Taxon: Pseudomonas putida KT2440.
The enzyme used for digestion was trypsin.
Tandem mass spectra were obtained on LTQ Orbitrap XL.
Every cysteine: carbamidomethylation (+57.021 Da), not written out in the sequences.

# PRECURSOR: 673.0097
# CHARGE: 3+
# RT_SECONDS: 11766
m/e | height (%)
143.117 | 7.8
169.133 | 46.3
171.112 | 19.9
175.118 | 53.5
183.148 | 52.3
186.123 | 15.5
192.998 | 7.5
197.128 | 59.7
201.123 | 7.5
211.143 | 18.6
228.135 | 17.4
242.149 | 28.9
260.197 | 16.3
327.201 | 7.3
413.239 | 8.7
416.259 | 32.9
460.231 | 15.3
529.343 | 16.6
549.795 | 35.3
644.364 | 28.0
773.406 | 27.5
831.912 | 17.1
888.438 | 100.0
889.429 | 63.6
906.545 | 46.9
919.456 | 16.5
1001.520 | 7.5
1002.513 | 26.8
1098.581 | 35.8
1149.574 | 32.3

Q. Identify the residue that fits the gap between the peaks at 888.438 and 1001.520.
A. For a gap of 113.082, the match is leucine or isoleucine (L/I), with residue mass 113.084.

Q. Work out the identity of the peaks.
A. y1+ = 175.118, y3+ = 416.259, y4+ = 529.343, y5+ = 644.364, y6+ = 773.406, y7+ = 888.438, y8+ = 1001.520, y9+ = 1098.581, y9++ = 549.795, b2+ = 171.112, b3+ = 242.149, b10+ = 919.456, a2+ = 143.117, int PL-CO = 183.148, int VT = 201.123, int PL = 211.143, int GAV = 228.135

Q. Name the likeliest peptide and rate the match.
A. LGAVTFGGDTPLDEDLLQR
P(correct): 0.99

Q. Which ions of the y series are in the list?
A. y1, y3, y4, y5, y6, y7, y8 and y9.

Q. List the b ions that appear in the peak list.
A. b2, b3 and b10.

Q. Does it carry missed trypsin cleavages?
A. Missed cleavages: none.

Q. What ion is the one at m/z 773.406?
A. The peak at m/z 773.406 comes from y6+, that is, the last 6 residues (EDLLQR), charge 1+.